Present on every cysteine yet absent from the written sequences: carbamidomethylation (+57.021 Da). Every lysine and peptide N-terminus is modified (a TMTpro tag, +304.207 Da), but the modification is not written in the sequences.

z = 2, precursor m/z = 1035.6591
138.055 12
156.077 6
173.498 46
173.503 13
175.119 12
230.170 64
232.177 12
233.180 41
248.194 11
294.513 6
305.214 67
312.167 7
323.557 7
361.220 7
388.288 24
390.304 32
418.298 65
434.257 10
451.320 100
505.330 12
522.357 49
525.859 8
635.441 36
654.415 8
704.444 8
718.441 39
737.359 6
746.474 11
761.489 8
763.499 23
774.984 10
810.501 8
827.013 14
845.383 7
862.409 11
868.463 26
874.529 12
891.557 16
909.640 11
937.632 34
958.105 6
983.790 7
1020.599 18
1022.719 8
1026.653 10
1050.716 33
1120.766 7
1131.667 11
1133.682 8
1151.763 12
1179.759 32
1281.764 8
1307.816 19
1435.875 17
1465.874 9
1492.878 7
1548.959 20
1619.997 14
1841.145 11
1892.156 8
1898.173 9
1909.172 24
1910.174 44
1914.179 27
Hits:
* ISKLEQQLAK: near certain, 99%
Chemical formula: C75[13C]21H167N17[15N]6O25; Intensity explained: 58%; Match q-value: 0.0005
Identified fragments: 451.32: y1 +K, 522.36: y2 +A, 635.44: y3 +L, 763.50: y4 +Q, 891.56: y5 +Q, 1020.60: y6 +E, 1133.68: y7 +L, 827.01: y9(2+) +SK, 418.30: b1 +I, 505.33: b2 +S, 937.63: b3 +K, 1050.72: b4 +L, 1179.76: b5 +E, 1307.82: b6 +Q, 654.42: b6(2+), 1435.88: b7 +Q, 718.44: b7(2+), 1548.96: b8 +L, 774.98: b8(2+), 1620.00: b9 +A, 810.50: b9(2+), 746.47: y4-17, 874.53: y5-17, 390.30: a1, 909.64: a3, 1022.72: a4, 1151.76: a5, 1026.65: precursor-18(2+), 305.21: tag ion

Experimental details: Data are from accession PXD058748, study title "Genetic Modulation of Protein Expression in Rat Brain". The biological source of the sample is Rattus norvegicus. Recorded for this sample: material: whole brain. The enzyme used for digestion was trypsin. Spectra were acquired by HCD fragmentation; the instrument was Orbitrap Fusion.